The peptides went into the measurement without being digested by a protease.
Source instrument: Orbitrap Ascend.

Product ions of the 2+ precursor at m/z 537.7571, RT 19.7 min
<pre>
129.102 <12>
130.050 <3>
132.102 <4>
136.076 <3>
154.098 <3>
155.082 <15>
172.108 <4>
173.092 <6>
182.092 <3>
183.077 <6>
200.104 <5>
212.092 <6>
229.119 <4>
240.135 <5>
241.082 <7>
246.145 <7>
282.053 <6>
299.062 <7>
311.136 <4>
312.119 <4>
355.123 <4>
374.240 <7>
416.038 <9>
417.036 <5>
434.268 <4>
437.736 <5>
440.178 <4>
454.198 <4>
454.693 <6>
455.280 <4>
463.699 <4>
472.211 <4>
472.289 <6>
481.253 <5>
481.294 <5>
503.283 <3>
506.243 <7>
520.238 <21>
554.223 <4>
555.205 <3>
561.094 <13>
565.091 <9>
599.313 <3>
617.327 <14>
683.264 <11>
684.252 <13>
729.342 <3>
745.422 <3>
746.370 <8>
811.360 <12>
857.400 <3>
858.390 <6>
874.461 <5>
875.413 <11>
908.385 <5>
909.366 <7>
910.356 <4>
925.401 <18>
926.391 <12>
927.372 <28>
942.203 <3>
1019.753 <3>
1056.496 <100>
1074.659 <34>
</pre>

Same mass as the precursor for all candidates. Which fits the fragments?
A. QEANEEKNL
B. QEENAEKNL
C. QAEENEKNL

The answer is C, QAEENEKNL. The b and y ions that match come to 6 for A, 5 for B and 9 for C.

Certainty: near certain, 99%
Labelled peaks: 132.102 [y1] | 172.108 [a2] | 182.092 [b2-H2O] | 183.077 [b2-NH3] | 200.104 [b2] | 229.119 [y2-NH3] | 246.145 [y2] | 311.136 [b3-H2O] | 312.119 [b3-NH3] | 374.240 [y3] | 440.178 [b4-H2O] | 463.699 [b8-NH3²⁺] | 472.211 [b8²⁺] | 503.283 [y4] | 554.223 [b5-H2O] | 555.205 [b5-NH3] | 599.313 [y5-H2O] | 617.327 [y5] | 683.264 [b6-H2O] | 684.252 [b6-NH3] | 729.342 [y6-NH3] | 746.370 [y6] | 811.360 [b7-H2O] | 857.400 [y7-H2O] | 858.390 [y7-NH3] | 875.413 [y7] | 925.401 [b8-H2O] | 926.391 [b8-NH3]